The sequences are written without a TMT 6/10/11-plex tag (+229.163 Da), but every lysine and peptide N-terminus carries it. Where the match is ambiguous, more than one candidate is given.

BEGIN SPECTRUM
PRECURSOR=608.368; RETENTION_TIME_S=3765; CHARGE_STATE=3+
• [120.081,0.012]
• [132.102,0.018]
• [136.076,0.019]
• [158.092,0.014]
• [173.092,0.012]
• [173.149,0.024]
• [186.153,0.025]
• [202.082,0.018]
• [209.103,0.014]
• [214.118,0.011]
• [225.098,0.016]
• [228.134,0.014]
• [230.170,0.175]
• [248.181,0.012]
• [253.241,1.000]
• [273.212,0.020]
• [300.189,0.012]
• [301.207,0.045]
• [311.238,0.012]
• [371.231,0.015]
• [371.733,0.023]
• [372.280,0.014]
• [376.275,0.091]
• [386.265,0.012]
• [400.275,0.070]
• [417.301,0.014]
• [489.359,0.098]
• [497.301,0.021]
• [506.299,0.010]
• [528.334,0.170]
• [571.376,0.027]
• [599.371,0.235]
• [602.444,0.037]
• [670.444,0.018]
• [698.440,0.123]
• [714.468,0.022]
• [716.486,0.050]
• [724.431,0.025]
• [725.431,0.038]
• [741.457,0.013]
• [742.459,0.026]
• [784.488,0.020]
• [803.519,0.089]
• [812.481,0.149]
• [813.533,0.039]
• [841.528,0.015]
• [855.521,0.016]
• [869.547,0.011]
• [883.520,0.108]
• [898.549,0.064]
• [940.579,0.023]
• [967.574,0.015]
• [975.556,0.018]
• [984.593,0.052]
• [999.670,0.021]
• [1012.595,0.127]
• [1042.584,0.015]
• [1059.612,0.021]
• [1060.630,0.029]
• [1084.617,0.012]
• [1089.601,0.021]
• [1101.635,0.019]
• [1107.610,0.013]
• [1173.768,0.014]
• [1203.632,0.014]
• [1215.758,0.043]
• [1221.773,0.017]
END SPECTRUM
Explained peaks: 230.170 (whole tag), 273.212 (a1), 301.207 (b1), 372.280 (a2), 376.275 (y1), 400.275 (b2), 489.359 (y2), 497.301 (y7-18(2+)), 528.334 (b3), 571.376 (a4), 599.371 (b4), 602.444 (y3), 670.444 (a5), 698.440 (b5), 716.486 (y4), 784.488 (a6), 803.519 (y5), 812.481 (b6), 855.521 (a7), 883.520 (b7), 940.579 (y6), 1089.601 (b9-18), 1107.610 (b9), 1203.632 (b10-18)
Suggested sequence: AVQAVNAHSNILK
P(correct): 99%
Modifications: only the fixed ones
Calculated monoisotopic mass: 1822.0831 Da
Bond coverage: 12 of 12
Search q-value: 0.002
From protein: MICOS complex subunit MIC60 (IMMT, Q16891)
Residues: 245-257
Protein's organism: Homo sapiens
Peptide ends: one end was not made by the enzyme
Residues whose order the peaks leave open: none

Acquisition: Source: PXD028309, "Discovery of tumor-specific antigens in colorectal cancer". The sample originates from Homo sapiens. Cleaved with trypsin. Run on Orbitrap Exploris 480.